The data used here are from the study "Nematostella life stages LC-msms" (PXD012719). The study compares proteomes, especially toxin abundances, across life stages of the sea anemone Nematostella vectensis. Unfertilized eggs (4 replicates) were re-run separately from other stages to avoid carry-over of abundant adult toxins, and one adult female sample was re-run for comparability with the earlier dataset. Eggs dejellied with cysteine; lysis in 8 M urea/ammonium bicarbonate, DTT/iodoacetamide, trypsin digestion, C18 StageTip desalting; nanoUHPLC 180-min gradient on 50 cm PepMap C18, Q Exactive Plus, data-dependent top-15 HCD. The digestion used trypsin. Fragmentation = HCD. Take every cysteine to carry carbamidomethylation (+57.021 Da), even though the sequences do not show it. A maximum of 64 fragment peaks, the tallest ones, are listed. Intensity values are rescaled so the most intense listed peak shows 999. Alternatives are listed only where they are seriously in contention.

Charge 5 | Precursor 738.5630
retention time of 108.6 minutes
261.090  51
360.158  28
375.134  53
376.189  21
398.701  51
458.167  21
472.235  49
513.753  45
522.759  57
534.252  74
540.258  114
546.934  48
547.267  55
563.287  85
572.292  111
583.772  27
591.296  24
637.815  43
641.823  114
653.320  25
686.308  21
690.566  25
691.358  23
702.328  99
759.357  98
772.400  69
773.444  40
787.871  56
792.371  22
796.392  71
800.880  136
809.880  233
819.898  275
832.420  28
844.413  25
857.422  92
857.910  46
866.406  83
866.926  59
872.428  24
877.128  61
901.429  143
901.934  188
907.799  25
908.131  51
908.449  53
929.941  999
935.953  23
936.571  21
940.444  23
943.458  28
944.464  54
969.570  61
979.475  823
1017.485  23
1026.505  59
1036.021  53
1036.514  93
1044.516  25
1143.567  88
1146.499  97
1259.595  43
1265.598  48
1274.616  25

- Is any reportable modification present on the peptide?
  No, none.

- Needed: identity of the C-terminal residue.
  The residue is arginine (R).

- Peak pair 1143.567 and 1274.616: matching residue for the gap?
  The difference is 131.049, which corresponds to methionine (M), residue mass 131.040.

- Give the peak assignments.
  - y9²⁺, 591.30
- y10²⁺, 641.82
- y11²⁺, 691.36
- y13²⁺, 819.90
- y13³⁺, 546.93
- y14²⁺, 901.43
- y15²⁺, 929.94
- y16²⁺, 979.48
- y16³⁺, 653.32
- y17²⁺, 1036.02
- b7, 796.39
- b7²⁺, 398.70
- b8, 943.46
- b8²⁺, 472.24
- b9, 1044.52
- b9²⁺, 522.76
- b10, 1143.57
- b10²⁺, 572.29
- b11, 1274.62
- b11²⁺, 637.82
- b12²⁺, 702.33
- b13²⁺, 759.36
- b14²⁺, 809.88
- b14³⁺, 540.26
- b17²⁺, 944.46
- y10-NH3, 1265.60
- b9-H2O, 1026.51
- b9-H2O²⁺, 513.75
- b10-H2O²⁺, 563.29
- b14-H2O²⁺, 800.88
- b15-H2O²⁺, 857.42
- b15-NH3²⁺, 857.91
- b17-NH3²⁺, 935.95
- b18-NH3²⁺, 1017.49
- int ME, 261.09
- int VME, 360.16
- int MEN, 375.13
- y13³⁺ M+1, 547.27
- y14²⁺ M+1, 901.93
- y17²⁺ M+1, 1036.51

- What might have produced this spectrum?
  TKHENSVFTVMENTLVGYCPVTYTTLNERER
Match confidence: 0.99

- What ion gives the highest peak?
  The peak at m/z 929.941 is assigned to y15²⁺, which represents the last 15 residues (GYCPVTYTTLNERER), charge 2+.

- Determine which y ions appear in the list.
  y9, y10, y11, y13, y14, y15, y16 and y17.